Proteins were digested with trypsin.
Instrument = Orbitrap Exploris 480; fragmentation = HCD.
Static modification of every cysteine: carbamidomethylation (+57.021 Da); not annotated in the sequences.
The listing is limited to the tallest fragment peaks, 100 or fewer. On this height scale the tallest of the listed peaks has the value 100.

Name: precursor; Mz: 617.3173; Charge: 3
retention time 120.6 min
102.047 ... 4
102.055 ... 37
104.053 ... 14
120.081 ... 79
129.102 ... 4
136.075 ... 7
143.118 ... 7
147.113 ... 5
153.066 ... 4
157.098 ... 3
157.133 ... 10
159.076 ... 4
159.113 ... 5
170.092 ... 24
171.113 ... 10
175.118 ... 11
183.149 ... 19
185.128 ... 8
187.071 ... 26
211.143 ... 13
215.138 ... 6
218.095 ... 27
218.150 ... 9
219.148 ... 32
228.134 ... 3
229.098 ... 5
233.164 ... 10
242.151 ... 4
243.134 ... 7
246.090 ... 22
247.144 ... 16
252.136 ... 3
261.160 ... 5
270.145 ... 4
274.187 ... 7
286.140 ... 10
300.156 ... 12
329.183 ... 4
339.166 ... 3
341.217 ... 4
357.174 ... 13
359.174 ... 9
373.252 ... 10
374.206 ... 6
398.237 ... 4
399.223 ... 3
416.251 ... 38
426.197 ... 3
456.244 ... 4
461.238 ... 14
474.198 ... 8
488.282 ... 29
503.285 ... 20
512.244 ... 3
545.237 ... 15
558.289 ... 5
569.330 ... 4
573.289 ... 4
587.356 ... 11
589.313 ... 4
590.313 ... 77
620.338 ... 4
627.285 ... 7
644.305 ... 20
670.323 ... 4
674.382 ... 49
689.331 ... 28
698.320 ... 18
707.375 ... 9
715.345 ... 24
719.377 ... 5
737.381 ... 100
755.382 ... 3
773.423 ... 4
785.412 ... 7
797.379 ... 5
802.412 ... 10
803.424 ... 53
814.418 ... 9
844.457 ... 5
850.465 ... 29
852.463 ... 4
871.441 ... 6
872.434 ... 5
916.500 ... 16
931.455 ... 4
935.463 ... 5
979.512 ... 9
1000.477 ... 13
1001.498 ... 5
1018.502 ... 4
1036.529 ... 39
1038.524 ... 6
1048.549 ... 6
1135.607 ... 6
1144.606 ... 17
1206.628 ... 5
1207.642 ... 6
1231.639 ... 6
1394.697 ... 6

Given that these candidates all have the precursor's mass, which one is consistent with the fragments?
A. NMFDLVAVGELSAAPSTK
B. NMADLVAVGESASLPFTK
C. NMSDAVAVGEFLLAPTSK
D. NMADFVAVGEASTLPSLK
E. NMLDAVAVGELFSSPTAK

NMLDAVAVGELFSSPTAK (E). How many b and y ions match? 3 for A, 13 for B, 3 for C, 2 for D and 20 for E.

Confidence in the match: 0.99
Assigned peaks: 147.113 is y(1) +K, 218.150 is y(2) +A, 416.251 is y(4) +PT, 503.285 is y(5) +S, 590.313 is y(6) +S, 737.381 is y(7) +F, 850.465 is y(8) +L, 979.512 is y(9) +E, 1036.529 is y(10) +G, 1135.607 is y(11) +V, 1206.628 is y(12) +A, 246.090 is b(2) +NM, 359.174 is b(3) +L, 474.198 is b(4) +D, 545.237 is b(5) +A, 644.305 is b(6) +V, 715.345 is b(7) +A, 814.418 is b(8) +V, 871.441 is b(9) +G, 1000.477 is b(10) +E, 129.102 is y(1)-H2O, 398.237 is y(4)-H2O, 399.223 is y(4)-NH3, 573.289 is y(6)-NH3, 719.377 is y(7)-H2O, 627.285 is b(6)-NH3, 698.320 is b(7)-NH3, 797.379 is b(8)-NH3, 218.095 is a(2), 143.118 is internal-AV-CO, 157.098 is internal-VG, 159.076 is internal-DA-CO, 171.113 is internal-AV, 187.071 is internal-DA, 215.138 is internal-EL-CO, 228.134 is internal-AVG, 233.164 is internal-LF-CO, 242.151 is internal-AVA, 243.134 is internal-EL, 252.136 is internal-PTA-H2O, 261.160 is internal-LF, 270.145 is internal-PTA, 286.140 is internal-DAV, 300.156 is internal-LDA, 341.217 is internal-AVAV, 357.174 is internal-DAVA, 102.055 is imm(E), 104.053 is imm(M), 120.081 is imm(F), 1207.642 is y(12) iso1
Probable co-eluting peptide: VFPIYSPMIESVDVVR, charge 3, m/z 617.66; its peaks: 175.118 is y(1), 247.144 is b(2), 274.187 is y(2), 488.282 is y(4), 674.382 is y(6), 707.375 is b(6), 803.424 is y(7), 935.463 is b(8), 1048.549 is b(9), 1144.606 is y(10), 1231.639 is y(11), 1394.697 is y(12)